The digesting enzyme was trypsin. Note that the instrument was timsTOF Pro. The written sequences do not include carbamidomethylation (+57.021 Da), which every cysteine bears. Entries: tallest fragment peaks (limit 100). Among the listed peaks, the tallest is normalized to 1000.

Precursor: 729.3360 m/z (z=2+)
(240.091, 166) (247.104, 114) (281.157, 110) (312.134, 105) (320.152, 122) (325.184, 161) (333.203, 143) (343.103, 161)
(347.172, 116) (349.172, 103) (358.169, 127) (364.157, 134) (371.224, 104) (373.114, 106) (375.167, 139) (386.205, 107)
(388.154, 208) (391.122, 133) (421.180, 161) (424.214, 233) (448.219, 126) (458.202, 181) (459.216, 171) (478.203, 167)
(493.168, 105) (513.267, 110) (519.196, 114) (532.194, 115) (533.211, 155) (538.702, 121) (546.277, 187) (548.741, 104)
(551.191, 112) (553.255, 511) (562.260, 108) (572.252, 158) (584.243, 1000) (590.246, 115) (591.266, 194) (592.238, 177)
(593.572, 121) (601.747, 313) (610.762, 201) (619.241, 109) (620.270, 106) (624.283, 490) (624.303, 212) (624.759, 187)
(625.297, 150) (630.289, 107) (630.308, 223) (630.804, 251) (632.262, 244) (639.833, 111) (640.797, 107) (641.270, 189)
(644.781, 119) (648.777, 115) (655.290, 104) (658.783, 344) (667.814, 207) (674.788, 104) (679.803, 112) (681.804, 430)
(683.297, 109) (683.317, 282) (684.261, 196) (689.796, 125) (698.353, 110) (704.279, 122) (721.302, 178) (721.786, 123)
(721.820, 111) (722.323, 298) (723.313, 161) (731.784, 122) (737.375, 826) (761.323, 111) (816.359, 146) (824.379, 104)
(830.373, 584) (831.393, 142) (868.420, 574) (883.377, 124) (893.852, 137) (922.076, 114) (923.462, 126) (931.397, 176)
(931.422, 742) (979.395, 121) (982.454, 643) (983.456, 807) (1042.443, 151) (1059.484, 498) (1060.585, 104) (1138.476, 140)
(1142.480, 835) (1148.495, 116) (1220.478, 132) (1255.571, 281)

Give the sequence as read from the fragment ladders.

The precursor is at m/z 729.3360, its charge is 2+, and its neutral mass is 1456.657 Da.

y series, read from the C-terminus, beginning at water plus a proton (19.018):
y 424.214: +405.196 = an unassigned stretch
y 553.255: +129.041 = E
y 624.303: +71.048 = A
y 737.375: +113.072 = L/I
y 868.420: +131.045 = M
y 982.454: +114.034 = N
y 1142.480: +160.026 = C(+57.02)
y 1255.571: +113.091 = L/I
How far from the last y ion to MH+? 202.09 = a mass that would fit A + M, or T + T

Series: b; read from: N-terminus; start: a proton (1.007):
b 590.246: +589.239 = an unassigned stretch
b 721.302: +131.056 = M
b 1148.495: +427.193 = an unassigned stretch
MH+ less water exceeds the last b ion by 291.16, corresponding to a mass that would fit K + Y

From b 1148.495, y 424.214 and the neutral mass: 114.04 = N

The steps fix {202.09}LCNMLAEN{291.16}, where a mass stands for residues that they leave open. Each L may be isoleucine.

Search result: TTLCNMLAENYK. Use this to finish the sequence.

Gap 202.09 -> TT (202.095)
Gap 291.16 -> YK (291.158)
Peptide mass: 1456.669 Da (calculated).

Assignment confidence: 99%
Ions assigned:
- y3 +NYK, 424.214
- y4 +E, 553.255
- y5 +A, 624.303
- y6 +L, 737.375
- y7 +M, 868.420
- y8 +N, 982.454
- y9 +C, 1142.480
- y10 +L, 1255.571
- b5, 590.246
- b6 +M, 721.302
- b10, 1148.495
- b4-H2O, 458.202
- b5-H2O, 572.252
- b6-NH3, 704.279
- b7-H2O, 816.359
- a5, 562.260
- TLC internal, 375.167
- LCNM internal, 519.196